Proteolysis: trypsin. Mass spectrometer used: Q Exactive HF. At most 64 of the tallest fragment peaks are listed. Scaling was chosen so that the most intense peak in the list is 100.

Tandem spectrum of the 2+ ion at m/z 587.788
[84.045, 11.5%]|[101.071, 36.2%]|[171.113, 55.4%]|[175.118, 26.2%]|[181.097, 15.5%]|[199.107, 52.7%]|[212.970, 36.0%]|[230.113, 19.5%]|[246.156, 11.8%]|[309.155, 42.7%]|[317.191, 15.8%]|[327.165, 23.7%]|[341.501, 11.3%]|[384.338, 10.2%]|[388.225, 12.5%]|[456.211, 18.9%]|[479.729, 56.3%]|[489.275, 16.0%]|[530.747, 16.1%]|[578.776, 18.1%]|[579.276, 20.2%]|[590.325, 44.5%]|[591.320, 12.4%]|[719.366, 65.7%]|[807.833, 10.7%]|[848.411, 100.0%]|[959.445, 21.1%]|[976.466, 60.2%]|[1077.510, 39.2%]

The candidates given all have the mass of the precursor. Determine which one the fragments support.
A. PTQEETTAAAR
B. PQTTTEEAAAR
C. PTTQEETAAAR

Candidate A: PTQEETTAAAR. b and y ions with a match: 13 for A, 7 for B and 8 for C.

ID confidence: high, 99%
Assignments: y(8) at 848.411, y(7) at 719.366, y(9) at 976.466, y(9)-H2O^2+ at 479.729, a(2) at 171.113, b(2) at 199.107, y(6) at 590.325, b(3)-H2O at 309.155, y(10) at 1077.510, imm Q at 101.071, y(1) at 175.118, b(3) at 327.165, y(9)-NH3 at 959.445, prec-NH3^2+ at 579.276, internal TQ at 230.113, b(4) at 456.211, prec-H2O^2+ at 578.776, y(10)-NH3^2+ at 530.747, y(5) at 489.275, y(3) at 317.191, b(2)-H2O at 181.097, y(4) at 388.225, y(2) at 246.156, imm E-H2O at 84.045